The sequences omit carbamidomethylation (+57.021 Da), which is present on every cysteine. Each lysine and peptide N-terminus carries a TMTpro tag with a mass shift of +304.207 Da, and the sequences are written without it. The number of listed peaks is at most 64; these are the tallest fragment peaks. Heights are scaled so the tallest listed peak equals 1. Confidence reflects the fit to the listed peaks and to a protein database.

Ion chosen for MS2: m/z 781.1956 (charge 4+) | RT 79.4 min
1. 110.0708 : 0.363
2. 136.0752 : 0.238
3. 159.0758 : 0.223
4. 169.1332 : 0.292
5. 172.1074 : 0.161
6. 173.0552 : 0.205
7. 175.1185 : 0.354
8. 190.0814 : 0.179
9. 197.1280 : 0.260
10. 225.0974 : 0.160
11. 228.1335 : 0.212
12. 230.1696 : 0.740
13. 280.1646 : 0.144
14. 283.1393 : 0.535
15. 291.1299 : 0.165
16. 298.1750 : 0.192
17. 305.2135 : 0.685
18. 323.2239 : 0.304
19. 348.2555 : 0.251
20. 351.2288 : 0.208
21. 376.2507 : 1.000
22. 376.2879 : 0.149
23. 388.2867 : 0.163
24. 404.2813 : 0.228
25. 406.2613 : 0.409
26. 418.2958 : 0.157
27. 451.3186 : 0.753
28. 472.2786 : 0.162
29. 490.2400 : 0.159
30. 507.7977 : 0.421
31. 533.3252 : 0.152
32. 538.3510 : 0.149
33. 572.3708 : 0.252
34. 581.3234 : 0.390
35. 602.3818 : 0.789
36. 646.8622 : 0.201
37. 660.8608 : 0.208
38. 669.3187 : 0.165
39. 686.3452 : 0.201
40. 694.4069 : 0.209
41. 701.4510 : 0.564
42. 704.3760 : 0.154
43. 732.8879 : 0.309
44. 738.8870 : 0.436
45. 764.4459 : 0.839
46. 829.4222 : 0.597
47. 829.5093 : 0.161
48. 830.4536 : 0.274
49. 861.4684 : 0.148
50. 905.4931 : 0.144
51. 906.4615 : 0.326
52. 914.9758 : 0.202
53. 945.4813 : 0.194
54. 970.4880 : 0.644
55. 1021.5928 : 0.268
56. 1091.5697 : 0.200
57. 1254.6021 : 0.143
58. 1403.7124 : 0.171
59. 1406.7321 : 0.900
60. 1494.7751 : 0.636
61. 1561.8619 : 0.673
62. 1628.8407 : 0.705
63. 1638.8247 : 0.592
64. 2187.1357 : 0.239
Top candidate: TPVVQNAASIVQPSPAHVGQQGLSK (90%)
Elemental formula: C125[13C]14H231N35[15N]4O41 | Precursor mass error: -0.3 ppm | Neutral mass: 3120.753 Da | Residues whose order the peaks leave open: P2-V3, N6-V18, G19-L23
Labelled peaks: b3 at 602.3818; y1 at 451.3186; intact tag at 305.2135; b4 at 701.4510; b1 at 406.2613; H immonium at 110.0708; y7 at 1021.5928; b5 at 829.5093; y2 at 538.3510

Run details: The biological source of the sample is Mus musculus. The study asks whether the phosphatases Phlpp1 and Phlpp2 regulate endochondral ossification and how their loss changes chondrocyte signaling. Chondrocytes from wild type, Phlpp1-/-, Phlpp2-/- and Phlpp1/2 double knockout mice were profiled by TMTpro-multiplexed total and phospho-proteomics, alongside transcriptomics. Experimental condition: material: chondrocytes; extract: total protein (unenriched); fraction: 11. enzyme=trypsin. The mass spectrometer was Orbitrap Fusion Lumos.